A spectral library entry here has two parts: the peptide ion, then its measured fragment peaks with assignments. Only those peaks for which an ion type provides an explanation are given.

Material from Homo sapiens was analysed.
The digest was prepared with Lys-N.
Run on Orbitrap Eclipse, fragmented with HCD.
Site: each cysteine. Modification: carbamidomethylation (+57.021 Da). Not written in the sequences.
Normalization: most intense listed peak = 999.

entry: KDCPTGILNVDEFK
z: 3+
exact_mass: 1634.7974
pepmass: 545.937
mass_to_charge: [120.081, 129.102, 292.629, 294.180, 404.159, 538.251, 637.318, 659.275, 734.336, 751.359, 772.363, 847.423, 864.443]
rel_int: [800, 999, 173, 358, 174, 428, 438, 909, 241, 894, 788, 215, 380]
ion: ["immonium F", "y1-H2O", "b5-H2O²⁺", "y2", "b3", "y4", "y5", "b6", "y6-NH3", "y6", "b7", "y7-NH3", "y7"]
Estimated probability: 0.99

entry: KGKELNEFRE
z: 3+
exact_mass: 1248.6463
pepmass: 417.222
mass_to_charge: [120.081, 169.098, 186.124, 411.544, 426.237, 451.227, 539.319, 552.774, 556.342, 561.283, 561.784, 562.267, 580.271, 694.315, 807.404, 936.439]
rel_int: [167, 121, 228, 635, 185, 825, 260, 226, 169, 251, 306, 207, 999, 597, 163, 356]
ion: ["immonium F", "b2-NH3", "b2", "p-NH3³⁺", "b4-NH3", "y3", "b5-NH3", "y9-NH3²⁺", "b5", "y9²⁺", "y9²⁺ isotope", "y4-H2O", "y4", "y5", "y6", "y7"]
Estimated probability: 0.99

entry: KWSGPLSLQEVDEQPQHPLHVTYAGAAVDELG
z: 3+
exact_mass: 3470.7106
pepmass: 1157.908
mass_to_charge: [159.092, 189.122, 298.153, 344.144, 358.161, 415.184, 669.368, 756.401, 869.478, 980.495, 997.537, 1126.576, 1154.082, 1203.607, 1225.662, 1245.635, 1335.672, 1336.175, 1340.683, 1371.193, 1399.714, 1435.222, 1435.722, 1469.713, 1470.736, 1512.763, 1520.261, 1577.776, 1597.782]
rel_int: [260, 443, 400, 465, 312, 291, 393, 290, 372, 432, 309, 399, 448, 576, 307, 398, 309, 589, 645, 573, 281, 462, 919, 446, 999, 250, 304, 250, 745]
ion: ["immonium W", "y2", "b2-NH3", "int. EVD", "int. DEL", "y4-H2O", "b6", "b7", "b8", "b17²⁺", "b9", "b10", "b20²⁺", "b21²⁺", "b11", "b22-NH3²⁺", "b23²⁺", "b23²⁺ isotope", "b12", "b24²⁺", "b25²⁺", "b26²⁺", "b26²⁺ isotope", "b13", "b27²⁺", "y15", "b28²⁺", "b29²⁺", "b14"]
Estimated probability: 0.99